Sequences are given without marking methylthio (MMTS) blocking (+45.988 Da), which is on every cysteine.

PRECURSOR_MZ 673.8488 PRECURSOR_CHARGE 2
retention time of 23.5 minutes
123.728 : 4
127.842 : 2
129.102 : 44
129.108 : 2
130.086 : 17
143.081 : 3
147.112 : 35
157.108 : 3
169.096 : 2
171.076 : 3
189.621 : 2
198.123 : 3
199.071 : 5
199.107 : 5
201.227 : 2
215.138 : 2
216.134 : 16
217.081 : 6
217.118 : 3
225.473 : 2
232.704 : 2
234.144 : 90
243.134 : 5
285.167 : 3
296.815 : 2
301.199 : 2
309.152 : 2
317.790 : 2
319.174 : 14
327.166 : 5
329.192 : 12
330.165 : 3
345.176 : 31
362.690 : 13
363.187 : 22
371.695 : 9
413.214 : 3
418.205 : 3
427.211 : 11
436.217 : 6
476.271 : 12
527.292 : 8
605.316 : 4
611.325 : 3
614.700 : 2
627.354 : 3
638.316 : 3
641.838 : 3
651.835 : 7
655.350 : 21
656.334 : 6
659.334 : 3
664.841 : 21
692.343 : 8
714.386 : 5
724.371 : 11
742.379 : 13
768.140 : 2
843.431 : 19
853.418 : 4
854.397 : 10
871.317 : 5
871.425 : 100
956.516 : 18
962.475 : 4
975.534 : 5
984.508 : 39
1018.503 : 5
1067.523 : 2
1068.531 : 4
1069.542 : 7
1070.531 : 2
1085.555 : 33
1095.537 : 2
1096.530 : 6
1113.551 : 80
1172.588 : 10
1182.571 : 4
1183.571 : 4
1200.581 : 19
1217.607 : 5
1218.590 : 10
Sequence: RATPTQSEIESK
Reliability: 0.99
PTMs: none
Elemental formula: C55H95N17O22
Calculated monoisotopic mass: 1345.6838 Da
Error: -0.5 ppm
Matched intensity: 88%
Backbone bonds with an ion: 8 of 11
Measured neutral mass: 1345.683 Da
Labelled peaks:
* 871.43 = b8
* 234.14 = y2
* 1113.55 = b10
* 129.10 = y1-H2O
* 984.51 = b9
* 147.11 = y1
* 1085.56 = a10
* 345.18 = y3-H2O
* 363.19 = y3
* 655.35 = b6
* 664.84 = p-H2O^2
* 843.43 = a8
* 1200.58 = b11
* 956.52 = a9
* 130.09 = y1-NH3
* 216.13 = y2-H2O
* 319.17 = b6-H2O^2
* 362.69 = b7-H2O^2
* 742.38 = b7
* 476.27 = y4
* 329.19 = b3
* 427.21 = b8-H2O^2
* 724.37 = b7-H2O
* 1172.59 = a11
* 854.40 = b8-NH3
* 371.70 = b7^2
* 692.34 = y6
* 527.29 = b5
* 217.08 = SE internal
* 1096.53 = b10-NH3
* 436.22 = b8^2
* 243.13 = EI internal
* 199.11 = TP internal
* 199.07 = SE-H2O internal
* 714.39 = a7
* 327.17 = PTQ internal
* 1018.50 = y9
* 1183.57 = b11-H2O iso1
* 605.32 = y5
* 853.42 = b8-H2O
* 1182.57 = b11-H2O
* 217.12 = y2-NH3
* 627.35 = a6
* 330.17 = SEI internal
* 301.20 = a3
* 309.15 = PTQ-H2O internal
* 1095.54 = b10-H2O
* 215.14 = EI-CO internal

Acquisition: Organism of origin: Marchantia polymorpha. The digesting enzyme was trypsin. The fragmentation method was HCD, and the measurements were made on Orbitrap Exploris 480.